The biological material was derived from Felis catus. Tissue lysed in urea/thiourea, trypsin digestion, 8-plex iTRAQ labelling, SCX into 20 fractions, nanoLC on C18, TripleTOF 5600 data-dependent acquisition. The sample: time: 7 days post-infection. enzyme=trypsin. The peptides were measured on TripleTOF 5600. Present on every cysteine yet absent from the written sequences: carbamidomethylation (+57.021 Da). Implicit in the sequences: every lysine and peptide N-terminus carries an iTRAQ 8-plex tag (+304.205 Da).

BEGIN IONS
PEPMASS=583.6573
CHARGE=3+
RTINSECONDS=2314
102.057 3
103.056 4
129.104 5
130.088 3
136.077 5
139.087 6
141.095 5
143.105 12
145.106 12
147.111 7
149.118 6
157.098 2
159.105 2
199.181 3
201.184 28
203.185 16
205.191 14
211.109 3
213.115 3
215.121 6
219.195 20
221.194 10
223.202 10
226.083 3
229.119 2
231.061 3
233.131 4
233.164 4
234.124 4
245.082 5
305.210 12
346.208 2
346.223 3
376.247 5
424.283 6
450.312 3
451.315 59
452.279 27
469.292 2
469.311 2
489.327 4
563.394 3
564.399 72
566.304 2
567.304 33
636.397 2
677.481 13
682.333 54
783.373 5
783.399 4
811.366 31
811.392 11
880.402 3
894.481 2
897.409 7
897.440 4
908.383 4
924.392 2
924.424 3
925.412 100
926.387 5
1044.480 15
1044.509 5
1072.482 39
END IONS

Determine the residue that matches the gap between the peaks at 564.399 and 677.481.
Spacing 113.082 -> leucine or isoleucine (L/I), residue mass 113.084.

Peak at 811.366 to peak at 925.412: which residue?
It works out to 114.046, which fits asparagine (N) (residue mass 114.043).

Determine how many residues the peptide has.
The peptide has 9 residues.

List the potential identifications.
  FDDENFILK (prob. 0.99)

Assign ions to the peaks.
{"internal DD": 231.061, "whole tag": 305.210, "a1": 424.283, "y1": 451.315, "b1": 452.279, "y2": 564.399, "b2": 567.304, "y3": 677.481, "b3": 682.333, "a4": 783.373, "b4": 811.366, "b5-NH3": 908.383, "b5": 925.412, "a6": 1044.480, "b6": 1072.482}

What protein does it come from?
Peptidyl-prolyl cis-trans isomerase A (PPIA, Q8HXS3), residues 83 to 91 (not unique: other genes encoding it, 4).